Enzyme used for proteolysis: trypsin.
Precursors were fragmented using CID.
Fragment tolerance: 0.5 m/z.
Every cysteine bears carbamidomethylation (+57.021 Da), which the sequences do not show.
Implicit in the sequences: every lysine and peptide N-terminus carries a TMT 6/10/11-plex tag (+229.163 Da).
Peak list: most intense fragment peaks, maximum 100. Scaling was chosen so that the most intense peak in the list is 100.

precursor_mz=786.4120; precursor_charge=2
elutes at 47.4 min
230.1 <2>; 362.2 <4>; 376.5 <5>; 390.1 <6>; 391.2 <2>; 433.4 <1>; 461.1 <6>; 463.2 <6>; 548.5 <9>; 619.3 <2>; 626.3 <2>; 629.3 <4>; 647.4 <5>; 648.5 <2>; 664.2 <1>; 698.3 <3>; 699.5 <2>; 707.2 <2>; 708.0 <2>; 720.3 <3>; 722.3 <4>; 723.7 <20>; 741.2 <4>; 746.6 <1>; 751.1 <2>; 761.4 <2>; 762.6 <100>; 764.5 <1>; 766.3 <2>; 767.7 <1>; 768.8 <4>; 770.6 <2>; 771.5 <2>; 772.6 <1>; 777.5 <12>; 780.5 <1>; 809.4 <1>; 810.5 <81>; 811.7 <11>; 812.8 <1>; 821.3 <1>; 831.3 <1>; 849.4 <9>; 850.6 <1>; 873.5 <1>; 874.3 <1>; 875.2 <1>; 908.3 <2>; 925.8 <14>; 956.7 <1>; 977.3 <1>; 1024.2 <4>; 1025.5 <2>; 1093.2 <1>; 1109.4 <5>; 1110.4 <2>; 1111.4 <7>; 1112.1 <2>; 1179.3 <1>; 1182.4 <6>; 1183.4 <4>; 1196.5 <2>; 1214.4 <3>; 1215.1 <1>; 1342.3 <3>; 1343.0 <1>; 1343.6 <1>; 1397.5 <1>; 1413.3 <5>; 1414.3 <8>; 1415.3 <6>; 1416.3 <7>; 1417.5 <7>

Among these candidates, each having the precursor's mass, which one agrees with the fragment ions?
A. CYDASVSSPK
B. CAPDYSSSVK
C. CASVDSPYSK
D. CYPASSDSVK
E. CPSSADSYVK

C, which is CASVDSPYSK.

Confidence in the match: firm, 99%
Peak assignments:
362.2 a1
376.5 y1
390.1 b1
391.2 b1 iso1
461.1 b2
548.5 b3
626.3 y3
629.3 b4-H2O
647.4 b4
648.5 b4 iso1
723.7 y4
762.6 b5
777.5 prec-H2O++
810.5 y5
811.7 y5 iso1
849.4 b6
908.3 y6-NH3
925.8 y6
1109.4 b8
1110.4 b8 iso1